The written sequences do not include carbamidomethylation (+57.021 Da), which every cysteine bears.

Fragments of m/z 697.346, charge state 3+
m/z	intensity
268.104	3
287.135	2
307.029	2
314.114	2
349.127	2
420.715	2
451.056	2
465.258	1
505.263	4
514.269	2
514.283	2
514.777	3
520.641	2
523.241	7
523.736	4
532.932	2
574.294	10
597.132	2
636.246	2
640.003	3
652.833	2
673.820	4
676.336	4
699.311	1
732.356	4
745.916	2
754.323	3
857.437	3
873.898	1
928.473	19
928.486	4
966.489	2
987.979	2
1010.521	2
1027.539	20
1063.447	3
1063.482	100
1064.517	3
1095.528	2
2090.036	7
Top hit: ITKDDAVNAVPSM[Oxidation]GTPTGGSR - fairly confident
Calculated mass: 2089.0110 Da
Intensity explained: 71%
Neutral mass: 2089.016 Da
Order taken from the database: I1-N8, P11-M13, G14-T15, P16-R21
Ions assigned:
505.263  b10-18^2+
514.269  b10^2+
523.241  y11-18^2+
523.736  y11-17^2+
574.294  y6
732.356  y8
857.437  b8
928.473  b9
1010.521  b10-17
1027.539  b10
1063.482  y11

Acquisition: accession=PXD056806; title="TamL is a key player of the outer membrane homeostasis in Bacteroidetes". The analysed material came from Flavobacterium johnsoniae. Sample conditions: medium: CYE medium. The proteins were cleaved with trypsin. Measurements were performed with timsTOF Pro as the instrument.